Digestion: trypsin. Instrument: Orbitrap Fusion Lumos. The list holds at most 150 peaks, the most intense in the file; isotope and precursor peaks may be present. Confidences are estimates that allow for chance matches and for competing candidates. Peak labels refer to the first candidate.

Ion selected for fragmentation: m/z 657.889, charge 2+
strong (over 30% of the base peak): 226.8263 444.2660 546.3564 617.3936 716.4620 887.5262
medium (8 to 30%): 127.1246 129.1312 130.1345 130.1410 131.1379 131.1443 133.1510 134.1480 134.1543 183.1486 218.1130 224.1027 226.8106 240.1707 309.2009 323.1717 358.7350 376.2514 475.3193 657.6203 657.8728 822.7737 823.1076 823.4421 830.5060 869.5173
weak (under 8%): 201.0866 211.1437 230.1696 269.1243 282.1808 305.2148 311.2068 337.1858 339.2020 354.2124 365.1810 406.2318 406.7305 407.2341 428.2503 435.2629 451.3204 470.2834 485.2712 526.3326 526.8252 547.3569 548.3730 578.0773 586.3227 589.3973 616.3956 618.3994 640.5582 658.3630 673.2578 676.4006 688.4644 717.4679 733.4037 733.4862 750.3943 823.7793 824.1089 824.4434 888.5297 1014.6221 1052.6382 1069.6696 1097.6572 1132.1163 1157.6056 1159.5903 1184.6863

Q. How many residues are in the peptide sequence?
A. A total of 11 residues.

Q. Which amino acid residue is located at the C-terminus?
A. Glutamine [Q].

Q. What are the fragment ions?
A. 218.11 [y(2)] | 428.25 [y(4)] | 485.27 [y(5)] | 376.25 [b(1)] | 475.32 [b(2)] | 546.36 [b(3)] | 617.39 [b(4)] | 716.46 [b(5)] | 830.51 [b(6)] | 887.53 [b(7)] | 1097.66 [b(9)] | 201.09 [y(2)-NH3] | 869.52 [b(7)-H2O] | 589.40 [a(4)] | 688.46 [a(5)] | 1069.67 [a(9)] | 183.15 [internal-PI-CO] | 211.14 [internal-PI] | 269.12 [internal-NGP] | 282.18 [internal-PIA] | 339.20 [internal-GPIA] | 305.21 [whole tag] | 127.12 [reporter] | 129.13 [reporter] | 130.13 [reporter] | 130.14 [reporter] | 131.14 [reporter] | 131.14 [reporter] | 133.15 [reporter] | 134.15 [reporter] | 134.15 [reporter] | 547.36 [b(3) M+1] | 618.40 [b(4) M+1] | 717.47 [b(5) M+1] | 888.53 [b(7) M+1]

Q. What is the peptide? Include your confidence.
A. [TMTpro]-AVAAVNGPIAQ
Match probability: 0.99

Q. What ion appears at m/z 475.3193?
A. The peak at m/z 475.3193 is assigned to b(2), which represents the first 2 residues (AV), charge 1+.